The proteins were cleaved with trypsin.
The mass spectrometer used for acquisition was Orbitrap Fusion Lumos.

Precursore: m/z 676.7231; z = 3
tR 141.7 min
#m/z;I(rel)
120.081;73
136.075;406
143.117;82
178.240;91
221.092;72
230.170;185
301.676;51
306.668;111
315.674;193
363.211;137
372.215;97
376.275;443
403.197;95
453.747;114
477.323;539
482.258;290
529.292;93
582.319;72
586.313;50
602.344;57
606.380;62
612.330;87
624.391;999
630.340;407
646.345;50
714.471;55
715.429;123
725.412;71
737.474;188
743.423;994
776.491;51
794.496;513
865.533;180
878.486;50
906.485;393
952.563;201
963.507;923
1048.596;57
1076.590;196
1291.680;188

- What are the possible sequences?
  (tmt)-ANNTLYGLSAGIFTK(tmt)
Match probability: 99%

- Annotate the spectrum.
  624.39 -> y3+; 743.42 -> b5+; 963.51 -> b7+; 477.32 -> y2+; 794.50 -> y5+; 376.28 -> y1+; 630.34 -> b4+; 136.08 -> imm(Y); 906.49 -> b6+; 952.56 -> y7+; 1076.59 -> b8+; 1291.68 -> b11+; 737.47 -> y4+; 230.17 -> intact tag; 865.53 -> y6+; 715.43 -> a5+; 529.29 -> b3+; 612.33 -> b4-H2O+; 120.08 -> imm(F); 221.09 -> int YG; 725.41 -> b5-H2O+; 606.38 -> y3-H2O+; 1048.60 -> a8+; 602.34 -> a4+; 776.49 -> y5-H2O+; 878.49 -> a6+

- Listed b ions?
  b3, b4, b5, b6, b7, b8 and b11.

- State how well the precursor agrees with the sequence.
  m/z (calc) = 676.7225; error = +0.9 ppm.

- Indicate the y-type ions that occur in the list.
  y1, y2, y3, y4, y5, y6 and y7.

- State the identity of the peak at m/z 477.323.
  m/z 477.323 is y2+: the last 2 residues (TK), charge 1+.